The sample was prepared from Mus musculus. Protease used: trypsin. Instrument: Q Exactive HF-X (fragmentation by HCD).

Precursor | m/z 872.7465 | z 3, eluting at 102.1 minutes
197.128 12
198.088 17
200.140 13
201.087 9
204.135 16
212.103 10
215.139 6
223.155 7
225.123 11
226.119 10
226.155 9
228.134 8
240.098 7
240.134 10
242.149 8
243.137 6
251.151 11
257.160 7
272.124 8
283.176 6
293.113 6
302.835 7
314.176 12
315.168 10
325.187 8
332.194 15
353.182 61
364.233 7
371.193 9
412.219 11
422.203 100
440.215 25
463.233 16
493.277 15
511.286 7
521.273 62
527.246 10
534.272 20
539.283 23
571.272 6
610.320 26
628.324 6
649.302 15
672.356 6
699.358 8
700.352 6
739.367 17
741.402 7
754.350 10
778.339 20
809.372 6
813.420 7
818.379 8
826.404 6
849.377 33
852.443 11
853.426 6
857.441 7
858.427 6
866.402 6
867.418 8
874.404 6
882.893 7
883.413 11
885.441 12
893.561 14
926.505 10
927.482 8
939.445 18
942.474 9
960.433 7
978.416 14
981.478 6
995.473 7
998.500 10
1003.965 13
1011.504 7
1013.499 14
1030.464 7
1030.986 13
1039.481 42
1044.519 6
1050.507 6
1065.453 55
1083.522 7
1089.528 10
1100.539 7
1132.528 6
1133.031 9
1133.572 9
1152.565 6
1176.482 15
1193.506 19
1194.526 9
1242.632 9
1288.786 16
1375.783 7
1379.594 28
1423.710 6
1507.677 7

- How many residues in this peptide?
  Its length is 23 residues.

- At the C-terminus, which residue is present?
  Lysine, K.

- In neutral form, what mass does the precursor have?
  2615.218 Da, i.e. (m/z − 1.00728) × 3.

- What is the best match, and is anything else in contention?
  [-17.0265]-QLQSVAELEQKWQSEAEDAMQGK - 0.99

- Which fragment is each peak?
  a2 197.128
internal AE 201.087
y2 204.135
b2 225.123
internal LQ 242.149
internal QK 257.160
y3-NH3 315.168
a3 325.187
y3 332.194
b3 353.182
internal LEQ 371.193
a4 412.219
b4-H2O 422.203
b4 440.215
y4 463.233
a5 511.286
b5-H2O 521.273
y5 534.272
b5 539.283
b6 610.320
y6 649.302
b7 739.367
y13++ 754.350
y7 778.339
y14-H2O++ 809.372
y14++ 818.379
y8 849.377
b8 852.443
y15++ 882.893
y16++ 939.445
y9 978.416
b9 981.478
y17++ 1003.965
y18-H2O++ 1030.464
y18++ 1039.481
y10 1065.453
y20++ 1132.528
y20++ isotope 1133.031
y11-NH3 1176.482
y11 1193.506
y12 1379.594
b12 1423.710
y13 1507.677

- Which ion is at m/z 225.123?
  The ion at m/z 225.123 is b2, corresponding to the first 2 residues (QL), charge 1+.